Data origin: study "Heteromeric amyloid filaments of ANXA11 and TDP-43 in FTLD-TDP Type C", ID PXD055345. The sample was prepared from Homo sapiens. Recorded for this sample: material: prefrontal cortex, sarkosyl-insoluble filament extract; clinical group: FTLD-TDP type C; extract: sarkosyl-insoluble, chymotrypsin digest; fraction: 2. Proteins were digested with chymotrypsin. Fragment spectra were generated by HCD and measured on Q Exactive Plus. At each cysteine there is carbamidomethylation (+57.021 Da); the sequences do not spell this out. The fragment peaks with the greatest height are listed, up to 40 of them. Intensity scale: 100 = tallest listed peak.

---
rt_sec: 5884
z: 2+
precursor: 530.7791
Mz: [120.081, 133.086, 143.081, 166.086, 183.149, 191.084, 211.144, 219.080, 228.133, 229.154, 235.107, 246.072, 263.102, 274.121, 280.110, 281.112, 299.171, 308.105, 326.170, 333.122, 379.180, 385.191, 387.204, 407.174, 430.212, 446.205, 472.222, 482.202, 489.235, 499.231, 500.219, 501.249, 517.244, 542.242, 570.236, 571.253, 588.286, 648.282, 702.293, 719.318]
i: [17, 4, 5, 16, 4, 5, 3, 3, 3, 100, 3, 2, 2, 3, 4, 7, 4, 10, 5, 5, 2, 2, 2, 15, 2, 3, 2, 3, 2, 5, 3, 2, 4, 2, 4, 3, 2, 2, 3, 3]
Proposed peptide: SMNLAMAIPL (prob. 0.99)
Modifications: none
Molecular formula: C46H81N11O13S2
Theoretical neutral mass: 1059.5457 Da
Share of listed intensity explained: 56%
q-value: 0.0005
Species: Homo sapiens
Peak labels:
191.084  a2
211.144  y2-H2O
219.080  b2
228.133  NL internal
229.154  y2
274.121  AMA internal
299.171  NLA internal
333.122  b3
387.204  LAMA internal
430.212  MNLA internal
446.205  b4
499.231  b5-H2O
500.219  b5-NH3
517.244  b5
648.282  b6
702.293  b7-NH3
719.318  b7